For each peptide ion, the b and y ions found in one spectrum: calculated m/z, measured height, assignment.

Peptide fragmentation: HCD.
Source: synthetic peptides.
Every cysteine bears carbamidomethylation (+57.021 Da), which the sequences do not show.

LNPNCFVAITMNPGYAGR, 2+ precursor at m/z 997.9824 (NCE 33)
175.119 8 y1
228.134 14 b2
232.140 6 y2
303.178 10 y3
466.241 2 y4
523.262 2 y5
599.261 2 b5
620.315 41 y6
734.358 20 y7
746.329 2 b6
845.397 3 b7
865.398 26 y8
884.419 8 y16 2+
916.435 3 b8
966.446 100 y9
1079.530 56 y10
1150.567 94 y11
1249.636 46 y12
1396.704 26 y13
1556.735 11 y14

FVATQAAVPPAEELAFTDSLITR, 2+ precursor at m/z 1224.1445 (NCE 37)
175.119 7 y1
247.144 19 b2
276.167 3 y2
318.181 16 b3
419.229 5 b4
502.335 3 y4
547.287 3 b5
589.367 63 y5
618.325 7 b6
689.362 8 b7
704.394 4 y6
788.430 2 b8
805.441 5 y7
830.433 16 y15 2+
952.510 9 y8
1023.547 7 y9
1136.631 9 y10
1265.674 8 y11
1394.716 3 y12
1465.753 6 y13
1562.806 8 y14
1642.848 11 b16
1659.859 100 y15
1758.927 6 y16
1829.964 4 y17
1901.001 2 y18

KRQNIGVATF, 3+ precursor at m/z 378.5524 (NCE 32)
166.086 100 y1
267.134 10 y2
349.209 13 b6 2+
398.743 14 b7 2+
434.262 4 b8 2+
494.261 4 y5
527.305 14 b4
640.389 5 b5
697.410 33 b6
796.479 12 b7
867.516 7 b8

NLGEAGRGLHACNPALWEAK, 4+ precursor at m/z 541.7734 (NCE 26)
147.113 6 y1
218.150 8 y2
228.134 9 b2
323.682 2 y5 2+
347.193 2 y3
407.727 6 y7 2+
450.883 1 b13 3+
533.272 31 y4
541.612 25 y14 3+
584.298 2 y16 3+
618.799 2 b12 2+
627.313 2 y17 3+
646.320 100 y18 3+
675.820 28 b13 2+
684.014 10 y19 3+
698.358 2 b7
717.393 2 y6
724.347 2 b14 2+
759.865 4 b15 2+
814.446 6 y7
816.407 2 b16 2+

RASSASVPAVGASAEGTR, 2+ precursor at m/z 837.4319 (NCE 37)
175.119 49 y1
228.146 3 b2
276.167 4 y2
315.178 8 b3
333.188 64 y3
402.210 4 b4
414.222 6 b9 2+
463.756 6 b10 2+
473.247 5 b5
492.267 12 b11 2+
533.268 7 y5
560.279 11 b6
620.300 4 y6
659.347 50 b7
671.341 3 b15 2+
691.337 6 y7
748.358 20 y8
827.437 22 b9
847.427 9 y9
918.464 6 y10
926.505 17 b10
983.527 12 b11
1015.517 100 y11
1054.564 11 b12
1114.585 15 y12
1141.596 6 b13
1201.617 16 y13
1212.633 8 b14
1272.654 9 y14
1341.676 25 b15
1359.686 5 y15
1446.718 15 y16
1499.745 7 b17
1517.755 24 y17

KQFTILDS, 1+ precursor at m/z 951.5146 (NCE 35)
221.077 8 y2
257.161 69 b2
334.161 16 y3
404.229 95 b3
447.245 3 y4
505.277 58 b4
548.293 3 y5
618.361 100 b5
695.361 5 y6
731.445 40 b6
823.420 1 y7
846.472 35 b7

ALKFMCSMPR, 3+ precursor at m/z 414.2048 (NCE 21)
136.589 1 y2 2+
175.119 10 y1
185.128 9 b2
272.172 31 y2
325.641 4 y5 2+
376.185 3 b6 2+
403.212 12 y3
419.701 1 b7 2+
460.292 5 b4
490.244 34 y4
528.743 100 y8 2+
585.285 27 y9 2+
591.332 9 b5
650.275 14 y5
781.315 5 y6
838.395 7 b7
928.384 6 y7

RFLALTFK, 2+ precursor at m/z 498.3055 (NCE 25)
147.113 60 y1
294.181 59 y2
351.719 6 b6 2+
395.229 24 y3
417.261 3 b3
488.298 13 b4
508.313 3 y4
579.350 2 y5
601.382 42 b5
702.430 100 b6
839.503 7 y7
849.498 98 b7

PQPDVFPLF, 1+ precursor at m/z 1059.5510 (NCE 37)
166.086 1 y1
226.119 100 b2
279.170 10 y2
323.171 3 b3
376.223 25 y3
438.198 18 b4
523.292 9 y4
537.267 7 b5
684.335 2 b6
781.388 1 b7
834.440 1 y7